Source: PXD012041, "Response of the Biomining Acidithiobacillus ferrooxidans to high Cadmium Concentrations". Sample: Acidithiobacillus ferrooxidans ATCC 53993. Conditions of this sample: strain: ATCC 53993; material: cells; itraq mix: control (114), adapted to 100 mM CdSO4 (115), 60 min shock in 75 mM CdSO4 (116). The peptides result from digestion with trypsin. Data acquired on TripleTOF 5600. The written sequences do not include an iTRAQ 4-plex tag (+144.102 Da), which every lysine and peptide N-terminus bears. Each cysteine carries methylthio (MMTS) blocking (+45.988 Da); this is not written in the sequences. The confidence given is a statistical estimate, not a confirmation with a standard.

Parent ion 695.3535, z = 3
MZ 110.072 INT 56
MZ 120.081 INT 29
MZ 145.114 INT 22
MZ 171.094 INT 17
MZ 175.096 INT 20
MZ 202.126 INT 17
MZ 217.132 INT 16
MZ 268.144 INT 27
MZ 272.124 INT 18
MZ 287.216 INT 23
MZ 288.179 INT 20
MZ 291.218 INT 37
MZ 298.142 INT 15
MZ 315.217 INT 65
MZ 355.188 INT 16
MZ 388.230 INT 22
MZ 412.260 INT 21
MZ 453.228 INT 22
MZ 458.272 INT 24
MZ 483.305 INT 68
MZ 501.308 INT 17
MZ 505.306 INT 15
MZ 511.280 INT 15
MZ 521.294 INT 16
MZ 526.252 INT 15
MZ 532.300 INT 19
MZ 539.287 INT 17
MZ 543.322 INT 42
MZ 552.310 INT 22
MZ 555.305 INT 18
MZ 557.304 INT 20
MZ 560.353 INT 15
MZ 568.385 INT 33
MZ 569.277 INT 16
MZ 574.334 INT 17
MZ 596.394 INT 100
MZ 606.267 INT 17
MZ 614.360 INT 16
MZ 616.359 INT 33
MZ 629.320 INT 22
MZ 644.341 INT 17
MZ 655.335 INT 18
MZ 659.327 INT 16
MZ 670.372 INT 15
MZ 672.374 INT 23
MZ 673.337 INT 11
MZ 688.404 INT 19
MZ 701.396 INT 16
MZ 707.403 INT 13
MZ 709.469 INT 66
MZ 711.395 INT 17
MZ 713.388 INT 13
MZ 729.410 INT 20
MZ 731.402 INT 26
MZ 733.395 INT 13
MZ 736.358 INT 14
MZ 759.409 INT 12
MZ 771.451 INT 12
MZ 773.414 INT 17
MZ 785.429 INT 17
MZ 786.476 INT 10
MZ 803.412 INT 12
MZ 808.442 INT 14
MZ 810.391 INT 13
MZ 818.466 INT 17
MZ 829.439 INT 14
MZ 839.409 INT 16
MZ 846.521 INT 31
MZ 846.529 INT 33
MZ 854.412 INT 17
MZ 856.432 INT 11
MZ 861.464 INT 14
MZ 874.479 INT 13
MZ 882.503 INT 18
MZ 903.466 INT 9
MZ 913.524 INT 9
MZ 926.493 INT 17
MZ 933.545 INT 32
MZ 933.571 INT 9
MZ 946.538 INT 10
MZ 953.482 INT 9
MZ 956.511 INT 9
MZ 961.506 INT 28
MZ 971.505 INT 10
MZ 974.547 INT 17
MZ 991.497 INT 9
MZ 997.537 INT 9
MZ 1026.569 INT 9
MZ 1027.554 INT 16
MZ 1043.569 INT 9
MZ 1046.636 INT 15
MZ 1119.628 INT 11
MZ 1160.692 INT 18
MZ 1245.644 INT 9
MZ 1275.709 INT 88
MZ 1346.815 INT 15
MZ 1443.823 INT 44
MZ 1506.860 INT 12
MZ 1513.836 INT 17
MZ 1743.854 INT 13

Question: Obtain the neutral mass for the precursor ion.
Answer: Subtract 1.00728 from the m/z and multiply the result by 3: 2083.039 Da.

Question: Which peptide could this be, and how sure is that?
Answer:
1. GLPALIHSLGGDVSAEGCTP: 0.99

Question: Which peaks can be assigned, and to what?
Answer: 315.217 [b2 +GL], 412.260 [b3 +P], 483.305 [b4 +A], 596.394 [b5 +L], 709.469 [b6 +I], 846.529 [b7 +H], 933.571 [b8 +S], 1046.636 [b9 +L], 1160.692 [b11 +GG], 1275.709 [b12 +D], 731.402 [b14(2+) +VS], 458.272 [b8-H2O(2+)], 1443.823 [b14-H2O], 287.216 [a2], 272.124 [int(GDV)], 110.072 [immonium H]

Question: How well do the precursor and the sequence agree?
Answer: That is an error of +9.0 ppm, since the calculated m/z is 695.3473.

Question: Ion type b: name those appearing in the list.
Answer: b2, b3, b4, b5, b6, b7, b8, b9, b11, b12 and b14.